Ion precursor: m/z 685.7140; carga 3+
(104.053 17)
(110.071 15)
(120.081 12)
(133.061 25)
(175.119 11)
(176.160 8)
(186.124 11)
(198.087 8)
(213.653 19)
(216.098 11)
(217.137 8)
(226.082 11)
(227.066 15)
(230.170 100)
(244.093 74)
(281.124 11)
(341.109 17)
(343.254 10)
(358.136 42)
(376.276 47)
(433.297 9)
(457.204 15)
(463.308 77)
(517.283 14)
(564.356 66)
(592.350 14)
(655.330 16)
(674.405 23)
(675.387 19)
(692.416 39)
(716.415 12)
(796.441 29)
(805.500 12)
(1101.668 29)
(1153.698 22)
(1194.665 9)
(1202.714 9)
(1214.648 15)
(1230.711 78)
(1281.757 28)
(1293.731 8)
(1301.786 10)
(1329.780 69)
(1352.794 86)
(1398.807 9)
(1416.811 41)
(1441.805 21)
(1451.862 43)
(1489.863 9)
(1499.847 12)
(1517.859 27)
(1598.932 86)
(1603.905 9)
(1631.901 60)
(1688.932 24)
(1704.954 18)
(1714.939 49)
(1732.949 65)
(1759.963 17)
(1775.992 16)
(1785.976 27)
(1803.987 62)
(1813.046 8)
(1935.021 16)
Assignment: DQNVFVAQK(tmt)GFESK(tmt)
Assignment confidence: confident
PTMs: a TMT 6/10/11-plex tag on K9 and a TMT 6/10/11-plex tag on K14
Molecular formula: C87[13C]8H149N21[15N]2O27
Intensity explained: 40%
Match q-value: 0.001
Protein match: Collagen alpha-3(VI) chain (COL6A3, P12111)
Location: 1848-1861
Taxon: Homo sapiens
Residues the ladder does not order: D1-Q2, G10-F11
Fragment matches: 120.081 = imm(F), 216.098 = a2, 226.082 = b2-H2O, 227.066 = b2-NH3, 230.170 = whole tag, 244.093 = b2, 341.109 = b3-NH3, 358.136 = b3, 376.276 = y1, 457.204 = b4, 463.308 = y2, 592.350 = y3, 796.441 = y5, 1153.698 = y6, 1281.757 = y7, 1352.794 = y8, 1451.862 = y9, 1598.932 = y10

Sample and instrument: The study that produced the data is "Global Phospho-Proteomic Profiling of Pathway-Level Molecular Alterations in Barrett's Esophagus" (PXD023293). Origin (species): Homo sapiens. Experimental condition: material: esophageal biopsy; multiplexed: Barrett's esophagus, paired adjacent normal and non-Barrett's control biopsies. The protein sample was treated with trypsin for digestion. Analysis was carried out on Q Exactive HF-X. Fragment peaks have been charge-reduced to 1+ wherever their charge could be determined.